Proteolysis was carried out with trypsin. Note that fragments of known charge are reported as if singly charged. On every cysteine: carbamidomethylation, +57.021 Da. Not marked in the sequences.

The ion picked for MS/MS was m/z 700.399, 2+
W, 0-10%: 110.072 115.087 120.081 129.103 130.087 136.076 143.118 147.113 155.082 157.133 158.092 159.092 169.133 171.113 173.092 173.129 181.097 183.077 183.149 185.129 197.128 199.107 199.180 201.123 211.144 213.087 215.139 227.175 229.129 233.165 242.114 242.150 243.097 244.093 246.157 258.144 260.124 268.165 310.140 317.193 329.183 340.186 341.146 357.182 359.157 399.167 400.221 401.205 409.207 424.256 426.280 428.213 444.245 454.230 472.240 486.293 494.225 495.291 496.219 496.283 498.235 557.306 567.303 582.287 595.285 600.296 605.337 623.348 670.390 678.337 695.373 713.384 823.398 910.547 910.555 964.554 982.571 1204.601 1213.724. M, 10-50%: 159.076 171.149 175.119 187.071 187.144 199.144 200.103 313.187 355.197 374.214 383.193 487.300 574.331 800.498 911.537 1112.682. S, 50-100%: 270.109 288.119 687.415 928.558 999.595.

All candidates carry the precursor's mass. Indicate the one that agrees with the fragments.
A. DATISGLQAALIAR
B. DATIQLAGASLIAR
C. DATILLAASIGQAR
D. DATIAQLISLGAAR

Select D (DATIAQLISLGAAR). For the b and y ions, the match counts are 8 for A, 10 for B, 9 for C and 18 for D.

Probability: 99%
Labelled peaks:
int LG-CO 143.118
int AT-H2O 155.082
int IA-CO 157.133
y1-NH3 158.092
a2 159.076
int LG 171.113
int AT 173.092
int IS-CO 173.129
y1 175.119
int IA 185.129
b2 187.071
int TI-CO 187.144
int TI-H2O 197.128
int LI-CO 199.180
int AQ 200.103
int IS 201.123
int TI 215.139
int LI 227.175
y2-NH3 229.129
int QL 242.150
y2 246.157
int SLG 258.144
a3 260.124
b3-H2O 270.109
b3 288.119
int IAQ 313.187
y3 317.193
int SLGA 329.183
y4 374.214
b4-H2O 383.193
b4 401.205
a5 444.245
b5-H2O 454.230
b5 472.240
y5 487.300
y6-NH3 557.306
y6 574.331
b6-H2O 582.287
b6 600.296
y7-NH3 670.390
y7 687.415
b7-H2O 695.373
b7 713.384
y8 800.498
y9-H2O 910.547
y9-NH3 911.537
y9 928.558
y10-NH3 982.571
y10 999.595
y11 1112.682
y12 1213.724